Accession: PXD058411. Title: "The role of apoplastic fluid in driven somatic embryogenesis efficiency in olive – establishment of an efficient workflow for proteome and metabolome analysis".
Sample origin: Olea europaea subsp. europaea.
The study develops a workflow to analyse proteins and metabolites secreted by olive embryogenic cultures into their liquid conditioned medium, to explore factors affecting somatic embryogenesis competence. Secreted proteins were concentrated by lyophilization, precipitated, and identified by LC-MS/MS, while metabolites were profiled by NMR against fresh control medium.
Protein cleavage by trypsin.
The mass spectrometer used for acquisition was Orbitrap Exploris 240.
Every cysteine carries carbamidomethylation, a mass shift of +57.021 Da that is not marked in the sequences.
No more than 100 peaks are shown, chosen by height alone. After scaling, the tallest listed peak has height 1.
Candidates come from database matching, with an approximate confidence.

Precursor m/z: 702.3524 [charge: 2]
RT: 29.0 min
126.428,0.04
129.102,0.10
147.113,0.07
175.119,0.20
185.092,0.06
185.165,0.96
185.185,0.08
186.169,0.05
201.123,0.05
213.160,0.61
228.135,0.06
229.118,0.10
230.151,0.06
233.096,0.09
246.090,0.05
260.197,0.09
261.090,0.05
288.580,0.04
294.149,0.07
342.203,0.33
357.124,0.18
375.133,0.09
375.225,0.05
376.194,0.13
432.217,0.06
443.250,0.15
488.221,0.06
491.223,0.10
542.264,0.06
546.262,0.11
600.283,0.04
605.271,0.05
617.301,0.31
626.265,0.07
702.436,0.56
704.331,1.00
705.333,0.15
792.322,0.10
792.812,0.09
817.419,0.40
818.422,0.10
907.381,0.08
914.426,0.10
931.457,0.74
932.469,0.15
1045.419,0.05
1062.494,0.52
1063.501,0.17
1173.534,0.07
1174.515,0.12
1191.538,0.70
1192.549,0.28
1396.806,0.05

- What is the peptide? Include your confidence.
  {"LVEMNLSANQER": "99%"}

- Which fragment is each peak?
  y1 (175.119) | a2 (185.165) | a2 iso1 (186.169) | internal LS (201.123) | b2 (213.160) | internal NL (228.135) | internal VE (229.118) | internal EM-CO (233.096) | internal MN (246.090) | internal EM (261.090) | b3 (342.203) | internal EMN-H2O (357.124) | internal EMN (375.133) | y3 (432.217) | y4 (546.262) | y5 (617.301) | y6 (704.331) | y6 iso1 (705.333) | y7 (817.419) | y7 iso1 (818.422) | y8-NH3 (914.426) | y8 (931.457) | y8 iso1 (932.469) | y9 (1062.494) | y9 iso1 (1063.501) | y10-H2O (1173.534) | y10-NH3 (1174.515) | y10 (1191.538) | y10 iso1 (1192.549)

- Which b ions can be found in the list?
  b2 and b3.

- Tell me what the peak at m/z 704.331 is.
  The peak at m/z 704.331 is y6: the last 6 residues (SANQER), charge 1+.